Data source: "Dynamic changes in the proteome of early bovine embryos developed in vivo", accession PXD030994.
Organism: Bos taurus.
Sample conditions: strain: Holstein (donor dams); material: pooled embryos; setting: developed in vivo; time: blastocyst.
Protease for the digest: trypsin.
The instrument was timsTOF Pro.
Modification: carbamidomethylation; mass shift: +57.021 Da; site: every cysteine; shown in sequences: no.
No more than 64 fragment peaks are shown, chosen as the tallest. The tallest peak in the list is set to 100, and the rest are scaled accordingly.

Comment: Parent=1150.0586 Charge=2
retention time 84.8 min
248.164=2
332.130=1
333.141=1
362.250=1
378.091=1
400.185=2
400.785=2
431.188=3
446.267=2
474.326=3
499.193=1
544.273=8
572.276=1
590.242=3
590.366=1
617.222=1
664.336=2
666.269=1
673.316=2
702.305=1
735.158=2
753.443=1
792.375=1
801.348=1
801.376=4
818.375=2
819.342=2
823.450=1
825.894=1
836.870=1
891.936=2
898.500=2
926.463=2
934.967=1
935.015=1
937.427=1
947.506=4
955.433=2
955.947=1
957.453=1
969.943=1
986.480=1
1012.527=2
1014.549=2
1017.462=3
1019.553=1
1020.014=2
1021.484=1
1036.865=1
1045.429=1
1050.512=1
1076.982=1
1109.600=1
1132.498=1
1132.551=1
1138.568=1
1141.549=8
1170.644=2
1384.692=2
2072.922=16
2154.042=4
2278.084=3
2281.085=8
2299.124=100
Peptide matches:
- AEMVIEQNTDGVNFYNILTK 99%
Chemical formula: C101H159N25O34S
Explained intensity: 58%
Protein match: Carboxypeptidase (SCPEP1, Q2NKZ9)
Position in protein: 252-271
Organism: Bos taurus
Neutral mass: 2298.103 Da
Residues whose order the peaks leave open: A1-M3, T9-V12, F14-N16, T19-K20
Marked peaks:
precursor: 2299.124
precursor-NH3^2: 1141.549
b5: 544.273
b7: 801.376
b4: 431.188
y4: 474.326
y2: 248.164
y7: 898.500
b6: 673.316
y12: 1384.692
y8: 1012.527
y16-NH3^2: 926.463
b3: 332.130
y16^2: 934.967